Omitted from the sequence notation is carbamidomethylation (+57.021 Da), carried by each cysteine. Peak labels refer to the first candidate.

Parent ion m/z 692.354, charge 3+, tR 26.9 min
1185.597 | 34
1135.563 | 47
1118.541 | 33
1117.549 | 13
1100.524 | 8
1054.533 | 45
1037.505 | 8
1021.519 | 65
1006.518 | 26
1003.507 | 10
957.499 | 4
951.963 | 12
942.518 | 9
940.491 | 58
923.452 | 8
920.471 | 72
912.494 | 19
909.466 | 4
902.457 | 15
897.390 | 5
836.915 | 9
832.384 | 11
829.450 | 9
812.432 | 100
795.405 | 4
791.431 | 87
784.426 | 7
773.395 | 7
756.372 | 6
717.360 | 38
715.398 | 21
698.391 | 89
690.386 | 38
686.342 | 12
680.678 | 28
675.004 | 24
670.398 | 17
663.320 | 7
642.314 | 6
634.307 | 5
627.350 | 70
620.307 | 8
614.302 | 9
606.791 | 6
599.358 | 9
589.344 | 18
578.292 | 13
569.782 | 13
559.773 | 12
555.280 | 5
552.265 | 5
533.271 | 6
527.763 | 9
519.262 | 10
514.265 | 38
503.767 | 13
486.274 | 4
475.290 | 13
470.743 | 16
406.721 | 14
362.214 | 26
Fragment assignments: y4 at 475.290; y6 +TN at 690.386; y7 +T at 791.431; y8 +E at 920.471; y9 +T at 1021.519; y10 +N at 1135.563; b4 at 514.265; b5 +L at 627.350; b6 +A at 698.391; b7 +N at 812.432; b7++ at 406.721; b8 +Q at 940.491; b8++ at 470.743; b9 +N at 1054.533; b9++ at 527.763; b10++ +T at 578.292; y8-H2O at 902.457; y9-H2O at 1003.507; y10-H2O at 1117.549; y10-NH3 at 1118.541; y10-NH3++ at 559.773; y15-H2O++ at 836.915; b7-NH3 at 795.405; b8-NH3 at 923.452; b9-NH3 at 1037.505; b9-NH3++ at 519.262; b10-NH3++ at 569.782; b11-NH3++ at 634.307; a5 at 599.358; a8 at 912.494; parent-H2O+++ at 686.342
Top hit: IRDELANQNTETTNLTNK [99%]
Modifications: none | Intensity explained: 71% | Bond coverage: 10 of 17 | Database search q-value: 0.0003 | Neutral mass: 2074.040 Da | Order not shown by the fragments: I1-E4, T13-N14, L15-K18

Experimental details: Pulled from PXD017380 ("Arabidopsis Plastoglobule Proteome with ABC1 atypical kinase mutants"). This one is from Arabidopsis thaliana. Sample details: strain: Col-0; time: 2.5 weeks growth; medium: soil, 16 hour photoperiod. Digestion was done with trypsin. Instrument for these spectra: Q Exactive.